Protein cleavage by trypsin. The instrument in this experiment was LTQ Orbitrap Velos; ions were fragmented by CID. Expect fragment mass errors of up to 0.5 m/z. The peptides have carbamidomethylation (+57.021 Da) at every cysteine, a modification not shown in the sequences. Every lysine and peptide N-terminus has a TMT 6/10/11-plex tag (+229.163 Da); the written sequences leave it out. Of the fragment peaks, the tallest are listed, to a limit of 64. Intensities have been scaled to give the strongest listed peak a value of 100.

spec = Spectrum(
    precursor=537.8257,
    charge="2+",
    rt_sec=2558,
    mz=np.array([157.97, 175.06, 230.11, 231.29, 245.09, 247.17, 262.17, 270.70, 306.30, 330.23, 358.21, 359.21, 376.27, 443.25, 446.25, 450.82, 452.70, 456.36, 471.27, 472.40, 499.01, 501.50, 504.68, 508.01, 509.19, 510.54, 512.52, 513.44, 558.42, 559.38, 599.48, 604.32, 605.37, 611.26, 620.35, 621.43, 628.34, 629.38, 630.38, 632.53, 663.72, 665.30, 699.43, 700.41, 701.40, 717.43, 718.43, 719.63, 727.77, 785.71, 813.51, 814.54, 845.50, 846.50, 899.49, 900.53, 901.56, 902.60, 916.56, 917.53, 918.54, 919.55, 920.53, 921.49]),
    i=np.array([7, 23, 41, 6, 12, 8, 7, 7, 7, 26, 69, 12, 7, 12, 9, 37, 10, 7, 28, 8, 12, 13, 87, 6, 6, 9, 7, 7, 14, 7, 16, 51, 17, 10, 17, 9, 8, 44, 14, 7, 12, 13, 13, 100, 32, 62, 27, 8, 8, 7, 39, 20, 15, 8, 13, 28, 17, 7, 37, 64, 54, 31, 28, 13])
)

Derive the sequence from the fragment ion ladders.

The precursor's neutral mass is 1073.637 Da, given m/z 537.8257 and charge 2+.

In the y series, reading runs from the C-terminus and begins at water plus a proton (19.018):
y1 175.06: +156.04 = R
y2 262.17: +87.11 = S
y4 446.25: +184.08 = a gap consistent with A + L/I, or P + S
y6 604.32: +158.07 = a gap consistent with A + S, or G + T
y7 717.43: +113.11 = L/I
From the end of the y ladder to the whole peptide (MH+): 357.21 = Q with the terminal +229.16

Stepping through the b ions from the N-terminus, beginning from a proton (1.007):
b1 358.21: +357.20 = Q with the terminal +229.16
b2 471.27: +113.06 = L/I
b3 558.42: +87.15 = S
b4 629.38: +70.96 = A
b5 700.41: +71.03 = A
b6 813.51: +113.10 = L/I
b7 900.53: +87.02 = S
Remainder from the last b ion to MH+ minus water: 156.10 = R

Calculated mass 1073.640 Da; matched peptide QISAAISR. Note that the steps do not separate L from I.

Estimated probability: 99%
Fragment annotation: 175.06 y1, 245.09 y2-NH3, 262.17 y2, 330.23 a1, 358.21 b1, 443.25 a2, 446.25 y4, 471.27 b2, 472.40 b2 13C, 558.42 b3, 559.38 b3 13C, 604.32 y6, 605.37 y6 13C, 611.26 b4-H2O, 629.38 b4, 630.38 b4 13C, 699.43 y7-H2O, 700.41 b5, 701.40 b5 13C, 717.43 y7, 718.43 y7 13C, 813.51 b6, 814.54 b6 13C, 900.53 b7, 901.56 b7 13C